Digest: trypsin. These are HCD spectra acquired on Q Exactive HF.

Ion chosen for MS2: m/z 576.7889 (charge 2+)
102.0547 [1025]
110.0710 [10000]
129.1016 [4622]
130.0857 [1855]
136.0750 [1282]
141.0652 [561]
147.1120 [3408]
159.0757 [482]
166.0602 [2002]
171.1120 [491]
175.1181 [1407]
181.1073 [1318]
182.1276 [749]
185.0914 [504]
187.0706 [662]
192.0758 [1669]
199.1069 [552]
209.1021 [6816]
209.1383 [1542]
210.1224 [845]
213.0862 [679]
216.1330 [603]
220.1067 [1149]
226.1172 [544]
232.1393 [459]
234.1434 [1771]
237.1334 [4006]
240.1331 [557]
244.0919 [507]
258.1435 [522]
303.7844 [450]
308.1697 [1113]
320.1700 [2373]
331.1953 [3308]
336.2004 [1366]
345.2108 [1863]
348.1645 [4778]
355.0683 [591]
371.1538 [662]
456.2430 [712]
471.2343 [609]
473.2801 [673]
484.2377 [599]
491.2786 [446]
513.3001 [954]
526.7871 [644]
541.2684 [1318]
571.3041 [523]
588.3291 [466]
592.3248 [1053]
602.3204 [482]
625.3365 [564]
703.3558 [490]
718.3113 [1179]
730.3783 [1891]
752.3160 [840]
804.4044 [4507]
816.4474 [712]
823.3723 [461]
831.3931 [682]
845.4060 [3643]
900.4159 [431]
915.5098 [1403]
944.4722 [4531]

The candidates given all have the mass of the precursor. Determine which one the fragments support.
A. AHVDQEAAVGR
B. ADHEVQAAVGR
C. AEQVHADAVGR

A, which is AHVDQEAAVGR. b and y ions that find a matching peak: 10 for A, 5 for B and 3 for C.

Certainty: 0.99
Fragment ions: 102.05 [E immonium], 110.07 [H immonium], 175.12 [y1], 181.11 [a2], 209.10 [b2], 232.14 [y2], 308.17 [b3], 473.28 [y5], 541.27 [y10++], 602.32 [y6], 730.38 [y7], 845.41 [y8], 944.47 [y9]